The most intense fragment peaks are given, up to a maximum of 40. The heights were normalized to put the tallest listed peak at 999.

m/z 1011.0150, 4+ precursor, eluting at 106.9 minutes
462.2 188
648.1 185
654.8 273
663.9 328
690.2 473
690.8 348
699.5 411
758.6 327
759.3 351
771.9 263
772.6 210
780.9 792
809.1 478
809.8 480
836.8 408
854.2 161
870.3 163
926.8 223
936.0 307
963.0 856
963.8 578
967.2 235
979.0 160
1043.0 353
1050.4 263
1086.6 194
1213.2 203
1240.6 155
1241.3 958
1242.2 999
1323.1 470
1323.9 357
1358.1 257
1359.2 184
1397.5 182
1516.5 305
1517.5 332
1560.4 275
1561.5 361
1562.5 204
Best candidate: (tmt)-SNGLGPVLSGNTAYPVISC(cam)PPITPDWGAQDVWSSLR
Posterior probability: 90%
Other contenders: none found
Chemical formula: C178[13C]4H279N46[15N]O55S; Explained intensity: 32%; Bond coverage: 9 of 35; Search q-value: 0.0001; From protein: Bifunctional phosphoribosylaminoimidazole carboxylase/phosphoribosylaminoimidazole succinocarboxamide synthetase (Paics, Q9DCL9)
Annotation: 462.2 = y4; 648.1 = y5; 963.0 = y17++; 979.0 = b18++; 1043.0 = y18++; 1050.4 = b19-H2O++; 1086.6 = y19++; 1241.3 = y22++; 1323.1 = y23++; 1358.1 = y24++; 1516.5 = y13; 1517.5 = b28-H2O++

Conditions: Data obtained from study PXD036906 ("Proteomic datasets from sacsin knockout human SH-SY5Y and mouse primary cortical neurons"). The sample analysed here came from Mus musculus. Protease for the digest: trypsin. Fragmentation was done with CID. The fragment scans are low resolution (about ±0.5 m/z).